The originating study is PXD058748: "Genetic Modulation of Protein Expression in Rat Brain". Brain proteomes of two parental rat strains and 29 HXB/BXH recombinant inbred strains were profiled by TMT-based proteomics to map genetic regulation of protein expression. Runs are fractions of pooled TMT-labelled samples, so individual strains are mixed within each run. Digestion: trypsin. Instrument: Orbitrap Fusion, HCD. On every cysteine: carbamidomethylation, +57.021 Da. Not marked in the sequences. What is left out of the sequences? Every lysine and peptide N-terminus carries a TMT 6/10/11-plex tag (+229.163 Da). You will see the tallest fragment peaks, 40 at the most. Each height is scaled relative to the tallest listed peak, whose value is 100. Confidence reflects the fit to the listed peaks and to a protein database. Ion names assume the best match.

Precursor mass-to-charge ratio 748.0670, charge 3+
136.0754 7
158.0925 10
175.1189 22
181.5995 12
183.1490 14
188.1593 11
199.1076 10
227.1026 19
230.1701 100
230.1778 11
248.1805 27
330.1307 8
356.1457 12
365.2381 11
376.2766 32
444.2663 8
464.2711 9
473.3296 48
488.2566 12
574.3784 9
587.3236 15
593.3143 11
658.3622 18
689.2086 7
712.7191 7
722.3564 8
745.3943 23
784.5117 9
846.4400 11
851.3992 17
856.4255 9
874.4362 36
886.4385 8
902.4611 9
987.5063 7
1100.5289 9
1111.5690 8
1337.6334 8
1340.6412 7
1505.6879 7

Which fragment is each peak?
| m/z | ion |
|---|---|
| 376.2766 | y1 +K |
| 473.3296 | y2 +P |
| 574.3784 | y3 +T |
| 784.5117 | y5 +PI |
| 488.2566 | b2 +EE |
| 587.3236 | b3 +V |
| 658.3622 | b4 +A |
| 745.3943 | b5 +S |
| 874.4362 | b6 +E |
| 1100.5289 | b8 +PE |
| 856.4255 | b6-H2O |
| 846.4400 | a6 |
| 330.1307 | int(EEA) |
| 356.1457 | int(EPE) |
| 230.1701 | intact tag |

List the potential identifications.
EEVASEPEEAASPITPK
Confidence: very strong, 99%

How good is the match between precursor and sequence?
By calculation the m/z is 748.0667, which means an error of +0.4 ppm.

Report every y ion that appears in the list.
y1, y2, y3 and y5.

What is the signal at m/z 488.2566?
That peak, m/z 488.2566, is b2: the first 2 residues (EE), charge 1+.